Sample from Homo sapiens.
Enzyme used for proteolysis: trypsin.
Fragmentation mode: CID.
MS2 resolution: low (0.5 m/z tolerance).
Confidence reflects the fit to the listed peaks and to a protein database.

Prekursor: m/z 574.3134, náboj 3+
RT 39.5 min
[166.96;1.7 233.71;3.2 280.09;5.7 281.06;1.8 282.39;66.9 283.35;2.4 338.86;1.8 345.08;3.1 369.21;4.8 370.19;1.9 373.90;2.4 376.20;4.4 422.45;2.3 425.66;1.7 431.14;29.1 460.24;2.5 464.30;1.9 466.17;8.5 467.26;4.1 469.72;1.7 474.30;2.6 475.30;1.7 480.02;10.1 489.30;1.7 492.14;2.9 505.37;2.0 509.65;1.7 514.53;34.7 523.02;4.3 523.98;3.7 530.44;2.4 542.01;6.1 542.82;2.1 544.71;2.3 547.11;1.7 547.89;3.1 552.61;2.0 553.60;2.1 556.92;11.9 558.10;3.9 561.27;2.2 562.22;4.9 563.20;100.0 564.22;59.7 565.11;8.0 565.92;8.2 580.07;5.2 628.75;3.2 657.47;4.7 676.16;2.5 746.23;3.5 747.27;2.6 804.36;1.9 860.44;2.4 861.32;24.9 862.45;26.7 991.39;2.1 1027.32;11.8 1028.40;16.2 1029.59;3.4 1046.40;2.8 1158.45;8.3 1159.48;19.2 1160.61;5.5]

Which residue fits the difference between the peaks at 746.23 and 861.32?
The residue matching the gap of 115.09 is aspartate (D), residue mass 115.03.

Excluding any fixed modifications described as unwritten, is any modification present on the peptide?
Yep: a TMT 6/10/11-plex tag on the N-terminus.

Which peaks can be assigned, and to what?
369.21 is y3; 466.17 is y4; 233.71 is y4(2+); 563.20 is y5; 282.39 is y5(2+); 860.44 is y8; 1046.40 is y10; 474.30 is b2; 561.27 is b3; 746.23 is b5; 861.32 is b6; 480.02 is b7(2+); 1158.45 is b9; 1027.32 is b8-18; 431.14 is y8(2+) or b6(2+); 514.53 is b8-18(2+) or y10-18(2+); 1028.40 is b8-17 or y10-18

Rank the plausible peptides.
1. (tmt)-MISNADPSIPPPPR, confident

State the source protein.
Epidermal growth factor receptor kinase substrate 8 (EPS8, Q12929), residues 201 to 214.